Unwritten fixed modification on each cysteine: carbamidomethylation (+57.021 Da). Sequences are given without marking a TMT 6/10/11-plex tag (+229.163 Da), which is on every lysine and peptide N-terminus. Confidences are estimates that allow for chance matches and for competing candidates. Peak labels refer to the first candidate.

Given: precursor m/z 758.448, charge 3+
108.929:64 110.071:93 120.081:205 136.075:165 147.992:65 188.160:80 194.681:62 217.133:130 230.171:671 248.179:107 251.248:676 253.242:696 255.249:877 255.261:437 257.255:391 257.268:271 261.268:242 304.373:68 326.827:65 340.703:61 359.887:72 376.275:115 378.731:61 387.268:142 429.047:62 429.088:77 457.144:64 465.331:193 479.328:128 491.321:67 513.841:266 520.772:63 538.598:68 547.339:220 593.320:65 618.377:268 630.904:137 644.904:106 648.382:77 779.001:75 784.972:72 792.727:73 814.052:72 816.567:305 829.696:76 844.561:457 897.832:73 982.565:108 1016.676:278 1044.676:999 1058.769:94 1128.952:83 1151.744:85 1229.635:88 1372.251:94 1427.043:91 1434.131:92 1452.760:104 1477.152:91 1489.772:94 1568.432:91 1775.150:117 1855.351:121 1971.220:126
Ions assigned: 376.275 -> y1 +K, 547.339 -> y3 +GN, 618.377 -> y4 +A, 1229.635 -> y9, 387.268 -> b3^2 +KVS, 844.561 -> b4 +A, 479.328 -> b5^2 +L, 1044.676 -> b6 +S, 644.904 -> b8^2 +PF, 513.841 -> b6-18^2, 816.567 -> a4, 120.081 -> F immonium, 136.075 -> Y immonium, 230.171 -> whole tag
Match: KVSALSPFFGYAGNK (99%)
Mods: only the fixed ones | Chemical formula: C99[13C]12H172N21[15N]3O26 | Matched intensity: 36% | Bonds covered: 8 of 14 | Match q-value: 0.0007 | Protein: long-chain-fatty-acid--CoA ligase (A0A3Q2E6S1) | Residues: 439-453 | Taxon: Cyprinodon variegatus

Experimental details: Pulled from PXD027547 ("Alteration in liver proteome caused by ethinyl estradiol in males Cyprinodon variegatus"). The sample analysed here came from Cyprinodon variegatus. Conditions of this sample: run type: fraction series; material: liver; sex: male; TMT mix: 5 ethinyl estradiol 100 ng/L pools and 5 solvent control (DMSO) pools; time: 7 days exposure. The protease here was trypsin. Measured on LTQ Orbitrap Elite.